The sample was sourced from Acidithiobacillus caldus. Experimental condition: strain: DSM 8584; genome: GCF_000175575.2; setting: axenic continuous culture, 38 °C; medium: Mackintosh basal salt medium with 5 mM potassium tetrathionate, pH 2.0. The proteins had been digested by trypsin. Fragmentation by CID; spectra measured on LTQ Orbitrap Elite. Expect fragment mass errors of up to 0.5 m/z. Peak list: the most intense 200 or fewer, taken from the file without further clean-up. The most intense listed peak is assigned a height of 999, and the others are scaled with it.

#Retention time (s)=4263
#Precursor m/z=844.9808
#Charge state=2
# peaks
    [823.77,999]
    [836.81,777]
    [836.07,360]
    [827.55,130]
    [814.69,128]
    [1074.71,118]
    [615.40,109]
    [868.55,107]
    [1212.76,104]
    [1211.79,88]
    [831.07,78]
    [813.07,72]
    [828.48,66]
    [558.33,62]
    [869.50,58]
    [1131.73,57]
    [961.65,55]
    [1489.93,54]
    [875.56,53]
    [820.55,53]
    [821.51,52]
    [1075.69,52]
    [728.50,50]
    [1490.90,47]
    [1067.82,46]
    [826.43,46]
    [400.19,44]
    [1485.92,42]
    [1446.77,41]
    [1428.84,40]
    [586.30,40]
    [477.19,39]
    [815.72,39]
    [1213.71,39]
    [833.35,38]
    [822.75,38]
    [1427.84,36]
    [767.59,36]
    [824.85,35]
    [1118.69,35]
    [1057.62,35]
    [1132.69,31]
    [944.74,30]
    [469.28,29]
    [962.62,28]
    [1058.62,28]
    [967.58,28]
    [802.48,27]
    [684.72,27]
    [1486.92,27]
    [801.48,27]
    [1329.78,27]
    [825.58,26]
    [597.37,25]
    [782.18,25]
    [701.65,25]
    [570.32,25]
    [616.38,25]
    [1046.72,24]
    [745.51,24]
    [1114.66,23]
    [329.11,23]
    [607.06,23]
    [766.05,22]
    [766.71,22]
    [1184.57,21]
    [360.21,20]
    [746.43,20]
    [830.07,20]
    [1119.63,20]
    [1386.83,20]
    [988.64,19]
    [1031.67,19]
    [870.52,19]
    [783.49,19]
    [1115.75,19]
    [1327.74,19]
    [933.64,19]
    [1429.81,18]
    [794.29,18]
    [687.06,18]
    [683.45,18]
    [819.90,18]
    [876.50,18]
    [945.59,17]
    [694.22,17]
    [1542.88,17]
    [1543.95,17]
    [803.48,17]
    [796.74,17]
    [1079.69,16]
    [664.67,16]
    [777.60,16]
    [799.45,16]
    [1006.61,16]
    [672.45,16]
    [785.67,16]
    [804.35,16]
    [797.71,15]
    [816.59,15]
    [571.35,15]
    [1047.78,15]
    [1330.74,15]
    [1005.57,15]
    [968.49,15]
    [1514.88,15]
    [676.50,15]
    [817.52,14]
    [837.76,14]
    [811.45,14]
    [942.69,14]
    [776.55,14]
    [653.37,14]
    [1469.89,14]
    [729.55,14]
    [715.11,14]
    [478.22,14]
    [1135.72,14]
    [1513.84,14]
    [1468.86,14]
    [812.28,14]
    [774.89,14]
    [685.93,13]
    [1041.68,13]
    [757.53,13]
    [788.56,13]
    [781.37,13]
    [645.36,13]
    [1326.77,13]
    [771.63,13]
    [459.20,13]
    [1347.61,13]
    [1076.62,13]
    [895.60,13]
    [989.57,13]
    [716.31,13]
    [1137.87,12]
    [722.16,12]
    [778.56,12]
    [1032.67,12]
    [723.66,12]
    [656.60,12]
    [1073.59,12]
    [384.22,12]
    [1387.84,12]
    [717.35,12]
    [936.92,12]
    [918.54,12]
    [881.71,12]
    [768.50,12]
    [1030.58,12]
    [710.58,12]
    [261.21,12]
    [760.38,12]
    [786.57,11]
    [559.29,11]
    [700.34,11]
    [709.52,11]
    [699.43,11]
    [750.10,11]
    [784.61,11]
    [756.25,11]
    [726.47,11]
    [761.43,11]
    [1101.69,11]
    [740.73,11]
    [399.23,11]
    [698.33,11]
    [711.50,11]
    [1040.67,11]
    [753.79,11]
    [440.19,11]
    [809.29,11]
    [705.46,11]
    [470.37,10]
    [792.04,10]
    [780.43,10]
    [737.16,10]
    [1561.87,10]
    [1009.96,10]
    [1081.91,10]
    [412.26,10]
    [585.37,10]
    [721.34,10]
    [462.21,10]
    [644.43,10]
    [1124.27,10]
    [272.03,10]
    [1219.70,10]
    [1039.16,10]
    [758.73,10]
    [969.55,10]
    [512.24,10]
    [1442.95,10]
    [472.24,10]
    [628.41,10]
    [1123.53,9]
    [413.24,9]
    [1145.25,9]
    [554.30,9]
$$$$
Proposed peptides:
- (carb)-RPIGSFLFLGPTGVGK	0.70
- something unlisted	0.30
Fragment annotation: 360.21 y4 | 558.33 y6 | 615.40 y7 | 728.50 y8 | 875.56 y9 | 1489.93 y15 | 745.51 y15(2+) | 814.69 b7 | 961.65 b8 | 1074.71 b9 | 1131.73 b10 | 1329.78 b12 | 1485.92 b14 | 597.37 y7-18 | 1118.69 y11-17 | 1057.62 b9-17 | 1114.66 b10-17 | 1211.79 b11-17 | 1046.72 a9 | 836.07 precursor-18(2+) | 559.29 y6 M+1 | 616.38 y7 M+1 | 729.55 y8 M+1 | 815.72 b7 M+1 | 876.50 y9 M+1 | 962.62 b8 M+1 | 1058.62 b9-17 M+1 | 1075.69 b9 M+1 | 1115.75 b10-17 M+1 | 1119.63 y11-17 M+1 | 1132.69 b10 M+1 | 1330.74 b12 M+1 | 1486.92 b14 M+1 | 1490.90 y15 M+1